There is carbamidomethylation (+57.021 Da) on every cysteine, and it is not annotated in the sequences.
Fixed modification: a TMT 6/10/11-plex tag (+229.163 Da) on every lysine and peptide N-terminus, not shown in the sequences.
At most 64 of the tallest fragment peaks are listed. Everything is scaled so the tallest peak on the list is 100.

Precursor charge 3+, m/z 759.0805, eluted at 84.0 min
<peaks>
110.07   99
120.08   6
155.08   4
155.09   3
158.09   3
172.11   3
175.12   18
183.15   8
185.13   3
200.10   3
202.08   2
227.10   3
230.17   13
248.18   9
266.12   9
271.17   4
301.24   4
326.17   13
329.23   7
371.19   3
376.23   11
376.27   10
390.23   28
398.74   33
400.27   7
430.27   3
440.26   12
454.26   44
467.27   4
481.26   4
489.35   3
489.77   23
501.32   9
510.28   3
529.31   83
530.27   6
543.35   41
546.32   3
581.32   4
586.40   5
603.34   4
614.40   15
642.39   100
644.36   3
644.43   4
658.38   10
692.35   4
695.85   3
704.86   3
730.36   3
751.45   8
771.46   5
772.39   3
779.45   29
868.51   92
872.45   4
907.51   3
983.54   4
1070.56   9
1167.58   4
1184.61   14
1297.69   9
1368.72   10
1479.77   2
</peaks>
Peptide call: VAEIHQALNSDPIDLAALR
Conf.: confident
PTMs: only the fixed ones
Chemical formula: C97[13C]4H168N27[15N]O31
Calculated mass: 2274.2535 Da
Precursor mass error: -14.8 ppm
Intensity explained: 84%
Bonds covered: 16 of 18
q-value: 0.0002
Ions assigned: 110.07 = immonium H | 158.09 = y1-NH3 | 172.11 = int. QA-CO | 175.12 = y1 | 185.13 = int. AL | 200.10 = int. QA | 202.08 = int. NS | 230.17 = intact tag | 266.12 = int. HQ | 271.17 = y2-NH3 | 301.24 = a1 | 326.17 = int. DPI | 329.23 = b1 | 371.19 = int. DLAA | 390.23 = b5++ | 400.27 = b2 | 430.27 = y4 | 454.26 = b6++ | 481.26 = b7-NH3++ | 489.77 = b7++ | 501.32 = a3 | 510.28 = int. PIDLA | 529.31 = b3 | 543.35 = y5 | 546.32 = b8++ | 581.32 = int. PIDLAA | 603.34 = b9++ | 614.40 = a4 | 642.39 = b4 | 658.38 = y6 | 695.85 = b11-NH3++ | 751.45 = a5 | 771.46 = y7 | 779.45 = b5 | 868.51 = y8 | 907.51 = b6 | 983.54 = y9 | 1070.56 = y10 | 1167.58 = y11-NH3 | 1184.61 = y11 | 1297.69 = y12 | 1368.72 = y13 | 1479.77 = y14-NH3

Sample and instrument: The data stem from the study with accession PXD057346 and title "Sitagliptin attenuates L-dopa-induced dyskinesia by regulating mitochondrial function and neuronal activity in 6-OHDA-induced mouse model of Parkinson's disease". Derived from Mus musculus. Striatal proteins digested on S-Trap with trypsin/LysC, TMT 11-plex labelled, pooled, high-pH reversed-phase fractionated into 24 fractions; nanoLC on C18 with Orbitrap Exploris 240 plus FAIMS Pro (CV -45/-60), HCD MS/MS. Sample conditions: run type: fraction series; material: striatum; mixed conditions: vehicle + L-dopa and sitagliptin + L-dopa; fraction: fraction 05. Proteins were cut into peptides with trypsin. Instrument: Orbitrap Exploris 240, HCD.